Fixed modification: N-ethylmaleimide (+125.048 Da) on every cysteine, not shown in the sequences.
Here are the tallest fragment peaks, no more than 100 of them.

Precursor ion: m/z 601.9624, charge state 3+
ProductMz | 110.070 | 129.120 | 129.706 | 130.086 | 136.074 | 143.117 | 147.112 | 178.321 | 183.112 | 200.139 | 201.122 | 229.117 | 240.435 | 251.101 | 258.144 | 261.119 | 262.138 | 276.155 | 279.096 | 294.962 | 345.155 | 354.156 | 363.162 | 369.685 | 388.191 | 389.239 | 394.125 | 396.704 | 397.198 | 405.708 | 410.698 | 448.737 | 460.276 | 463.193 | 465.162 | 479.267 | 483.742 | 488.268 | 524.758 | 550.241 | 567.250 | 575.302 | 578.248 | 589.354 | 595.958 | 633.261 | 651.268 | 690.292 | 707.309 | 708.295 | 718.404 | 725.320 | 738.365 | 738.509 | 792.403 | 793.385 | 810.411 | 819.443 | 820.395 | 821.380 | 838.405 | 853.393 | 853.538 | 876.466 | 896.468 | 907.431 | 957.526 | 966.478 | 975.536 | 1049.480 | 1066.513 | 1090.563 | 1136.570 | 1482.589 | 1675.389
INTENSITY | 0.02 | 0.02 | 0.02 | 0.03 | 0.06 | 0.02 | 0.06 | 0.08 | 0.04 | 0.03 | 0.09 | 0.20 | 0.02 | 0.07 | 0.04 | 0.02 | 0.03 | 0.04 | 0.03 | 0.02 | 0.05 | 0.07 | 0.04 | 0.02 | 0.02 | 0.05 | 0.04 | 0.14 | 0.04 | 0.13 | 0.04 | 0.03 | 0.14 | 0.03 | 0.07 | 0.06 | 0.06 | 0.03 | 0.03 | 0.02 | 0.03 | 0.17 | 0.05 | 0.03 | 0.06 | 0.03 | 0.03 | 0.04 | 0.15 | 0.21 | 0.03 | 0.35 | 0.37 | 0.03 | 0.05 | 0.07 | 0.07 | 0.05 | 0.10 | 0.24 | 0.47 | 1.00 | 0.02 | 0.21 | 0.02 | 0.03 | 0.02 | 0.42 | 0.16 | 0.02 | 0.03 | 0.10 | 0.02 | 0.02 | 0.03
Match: QVDHSTGIIDYDALEK (prob. 0.99)
PTMs: none
Calculated monoisotopic mass: 1802.8687 Da
Mass error: -1.8 ppm
Backbone bonds with an ion: 10 of 15
Termini: one end was not made by the enzyme
Residues whose order the peaks leave open: Q1-S5, T6-G7
Labelled peaks:
H immonium	110.07
y1-NH3	130.09
Y immonium	136.07
y1	147.11
a2	200.14
internal ID-CO	201.12
internal ID	229.12
internal DY-CO	251.10
y2-H2O	258.14
y2	276.16
internal DY	279.10
b7-H2O^2+	354.16
b7^2+	363.16
y6^2+	369.69
y3	389.24
internal DYD	394.13
b8-H2O^2+	410.70
y4	460.28
b4-NH3	463.19
internal DYDA	465.16
y8^2+	483.74
b10-H2O^2+	524.76
b5	567.25
y5	575.30
precursor-H2O^3+	595.96
b6-NH3	651.27
b7-H2O	707.31
b7-NH3	708.30
b7	725.32
y6	738.37
a8	810.41
b8-H2O	820.40
b8-NH3	821.38
b8	838.41
y7	853.39
y8	966.48
b10-NH3	1049.48
b10	1066.51

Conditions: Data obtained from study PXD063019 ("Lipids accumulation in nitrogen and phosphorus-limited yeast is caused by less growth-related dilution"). The study's record names Yarrowia lipolytica and Rhodotorula toruloides. Digest: trypsin. The technique used to fragment the peptides was HCD.